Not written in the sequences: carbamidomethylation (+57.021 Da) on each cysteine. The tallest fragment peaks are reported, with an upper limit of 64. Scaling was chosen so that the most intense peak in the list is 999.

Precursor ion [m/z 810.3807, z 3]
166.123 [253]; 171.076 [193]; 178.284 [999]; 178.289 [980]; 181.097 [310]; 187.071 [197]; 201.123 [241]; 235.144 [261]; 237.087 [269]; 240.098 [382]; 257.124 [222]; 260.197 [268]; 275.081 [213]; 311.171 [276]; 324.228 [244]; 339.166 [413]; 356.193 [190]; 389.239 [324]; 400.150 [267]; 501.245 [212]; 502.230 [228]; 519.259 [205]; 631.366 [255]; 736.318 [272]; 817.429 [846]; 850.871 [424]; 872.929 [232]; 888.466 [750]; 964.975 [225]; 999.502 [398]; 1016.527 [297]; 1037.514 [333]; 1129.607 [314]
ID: QQVYSYCNEQLQAGEEIELK, almost certain
Elemental formula: C104H161N27O38S
Error: -0.6 ppm
Intensity explained: 50%
Fragment assignments:
ion	m/z
internal-GE	187.071
b2-NH3	240.098
b2	257.124
y2	260.197
internal-CN	275.081
b3-NH3	339.166
b3	356.193
y3	389.239
b4-H2O	501.245
b4-NH3	502.230
b4	519.259
y5	631.366
y7	817.429
y8	888.466
y9-NH3	999.502
y9	1016.527
y10	1129.607

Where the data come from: The specimen is from Escherichia coli. Experimental condition: run type: fraction series; strain: K12; material: affinity pull-down eluate from cell lysate; genotype: SPA-tagged yacL; treatment: anti-FLAG pull-down, bait YacL; extract: sulfo-SDA crosslinked tryptic peptides, peptide size exclusion fraction; fraction: SEC fraction 08. The peptides come from proteins digested with trypsin. Acquisition was done on Orbitrap Fusion Lumos.